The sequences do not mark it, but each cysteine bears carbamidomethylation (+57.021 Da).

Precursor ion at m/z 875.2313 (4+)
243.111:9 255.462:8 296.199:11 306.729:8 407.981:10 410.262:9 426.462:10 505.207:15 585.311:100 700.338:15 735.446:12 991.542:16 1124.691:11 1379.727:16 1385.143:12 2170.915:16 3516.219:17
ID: IGGIGGPSAPAITAVTVNQSLLTPLNLEIDPNAQR
Conf.: about even, 60%
Alternative assignments: none close
Precursor neutral mass: 3496.896 Da
Fragment assignments:
ion	m/z
int(NQ)	243.111
y5	585.311
y6	700.338
b12	991.542
y12	1379.727

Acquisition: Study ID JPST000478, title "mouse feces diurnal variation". Sample origin: Mus musculus. Sample details: material: feces. Cleaved with trypsin. Measurements were performed with Q Exactive as the instrument.